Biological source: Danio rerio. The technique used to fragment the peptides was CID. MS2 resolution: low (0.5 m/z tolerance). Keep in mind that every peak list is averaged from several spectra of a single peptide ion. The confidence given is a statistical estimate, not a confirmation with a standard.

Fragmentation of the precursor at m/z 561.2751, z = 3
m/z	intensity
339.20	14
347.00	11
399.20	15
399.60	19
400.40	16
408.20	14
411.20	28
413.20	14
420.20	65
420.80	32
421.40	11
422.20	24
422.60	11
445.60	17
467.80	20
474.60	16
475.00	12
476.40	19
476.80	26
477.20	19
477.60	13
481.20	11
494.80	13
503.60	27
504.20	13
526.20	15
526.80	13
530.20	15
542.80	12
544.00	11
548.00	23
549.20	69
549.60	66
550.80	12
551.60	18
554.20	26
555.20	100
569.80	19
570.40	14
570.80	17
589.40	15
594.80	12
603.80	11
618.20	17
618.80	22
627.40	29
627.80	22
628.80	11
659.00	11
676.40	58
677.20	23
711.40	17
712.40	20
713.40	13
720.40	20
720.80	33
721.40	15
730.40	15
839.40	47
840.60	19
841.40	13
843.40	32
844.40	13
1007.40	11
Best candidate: ELWDWLYSLEAEK
Confidence: high, 99%
PTMs: none
Bond coverage: 8 of 12
Peak annotations: b3-H2O or y7-H2O++ = 411.20; y7++ = 420.20; b6++ = 422.20; y4 = 476.40; y8++ = 476.80; b4-H2O = 526.20; precursor-H2O+++ = 555.20; y9++ = 569.80; y5 = 589.40; b9++ = 603.80; y10++ = 627.40; y6 = 676.40; y11++ = 720.80; b5 = 730.40; y7 = 839.40; y7 13C = 840.60; b6 = 843.40; b6 13C = 844.40